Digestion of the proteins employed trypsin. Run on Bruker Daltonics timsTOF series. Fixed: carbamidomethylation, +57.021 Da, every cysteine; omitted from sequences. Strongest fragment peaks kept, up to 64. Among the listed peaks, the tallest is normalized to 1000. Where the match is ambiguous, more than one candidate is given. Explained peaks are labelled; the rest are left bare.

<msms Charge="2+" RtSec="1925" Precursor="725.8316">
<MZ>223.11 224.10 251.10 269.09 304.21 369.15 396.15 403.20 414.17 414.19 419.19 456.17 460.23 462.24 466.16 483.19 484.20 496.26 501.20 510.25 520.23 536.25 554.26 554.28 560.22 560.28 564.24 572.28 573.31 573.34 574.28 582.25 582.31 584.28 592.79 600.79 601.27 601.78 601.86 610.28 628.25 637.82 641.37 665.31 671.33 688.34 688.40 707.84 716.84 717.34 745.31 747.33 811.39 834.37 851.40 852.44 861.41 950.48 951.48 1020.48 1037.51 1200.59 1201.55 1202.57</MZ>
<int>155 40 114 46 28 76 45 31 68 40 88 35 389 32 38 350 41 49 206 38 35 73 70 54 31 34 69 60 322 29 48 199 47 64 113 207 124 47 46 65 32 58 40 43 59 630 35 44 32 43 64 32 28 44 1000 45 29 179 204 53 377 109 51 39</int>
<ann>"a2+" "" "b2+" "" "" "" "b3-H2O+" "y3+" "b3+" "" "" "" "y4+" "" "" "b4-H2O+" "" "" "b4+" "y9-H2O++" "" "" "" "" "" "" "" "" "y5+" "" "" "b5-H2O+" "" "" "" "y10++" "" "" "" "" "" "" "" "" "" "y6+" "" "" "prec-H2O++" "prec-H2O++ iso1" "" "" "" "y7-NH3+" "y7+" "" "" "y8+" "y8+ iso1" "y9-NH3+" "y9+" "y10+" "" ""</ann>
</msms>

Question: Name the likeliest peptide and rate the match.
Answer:
* SYYSVYDLGNNR - almost certain, 99%

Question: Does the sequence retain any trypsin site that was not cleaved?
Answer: No missed sites.